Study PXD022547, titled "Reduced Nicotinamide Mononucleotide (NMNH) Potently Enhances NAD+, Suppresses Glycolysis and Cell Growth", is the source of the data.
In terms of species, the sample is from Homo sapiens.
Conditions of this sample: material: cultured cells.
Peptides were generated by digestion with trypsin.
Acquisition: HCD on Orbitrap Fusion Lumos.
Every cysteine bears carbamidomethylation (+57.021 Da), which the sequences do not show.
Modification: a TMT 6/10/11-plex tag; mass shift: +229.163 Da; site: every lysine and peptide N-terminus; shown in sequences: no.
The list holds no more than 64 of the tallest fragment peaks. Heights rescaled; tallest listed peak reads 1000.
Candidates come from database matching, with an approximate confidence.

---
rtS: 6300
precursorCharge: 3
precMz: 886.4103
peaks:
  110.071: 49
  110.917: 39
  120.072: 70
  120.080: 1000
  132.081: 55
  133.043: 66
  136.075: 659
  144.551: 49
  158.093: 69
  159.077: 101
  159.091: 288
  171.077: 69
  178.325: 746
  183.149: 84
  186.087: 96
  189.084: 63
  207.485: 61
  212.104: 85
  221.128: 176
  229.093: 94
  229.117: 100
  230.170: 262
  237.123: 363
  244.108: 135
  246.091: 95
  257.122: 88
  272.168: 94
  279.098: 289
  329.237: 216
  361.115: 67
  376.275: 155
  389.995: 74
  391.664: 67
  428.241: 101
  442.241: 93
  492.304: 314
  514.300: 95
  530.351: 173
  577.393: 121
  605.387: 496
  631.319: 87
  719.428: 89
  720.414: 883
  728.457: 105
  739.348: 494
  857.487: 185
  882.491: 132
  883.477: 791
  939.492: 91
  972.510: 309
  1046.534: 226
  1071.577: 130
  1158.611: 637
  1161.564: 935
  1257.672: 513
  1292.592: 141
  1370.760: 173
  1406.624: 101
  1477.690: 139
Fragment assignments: {"237.123": "y(2) +FA", "329.237": "b(1) +V", "492.304": "b(2) +Y", "605.387": "b(3) +I", "720.414": "b(4) +N(deam)", "883.477": "b(5) +Y", "1046.534": "b(6) +Y", "1161.564": "b(7) +D", "1292.592": "b(8) +M", "1477.690": "b(10) +NA", "577.393": "a(3)", "158.093": "int(NA-CO)", "186.087": "int(NA)", "229.093": "int(NN)", "229.117": "int(IN(deam))", "244.108": "int(GW)", "246.091": "int(MN)", "257.122": "int(NAA)", "279.098": "int(N(deam)Y)", "361.115": "int(DMN)", "120.080": "immonium F", "136.075": "immonium Y", "159.091": "immonium W", "230.170": "tag ion"}
Top hit: VYIN(deam)YYDMNAANVGWNNSTFA
Posterior probability: 99%
Modifications: deamidation on N4
Molecular formula: C118[13C]4H170N27[15N]O37S
Calculated mass: 2656.2107 Da
Share of listed intensity explained: 58%
Cleavages seen: 10 of 20
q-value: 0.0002
From protein: Macrophage migration inhibitory factor (MIF, P14174)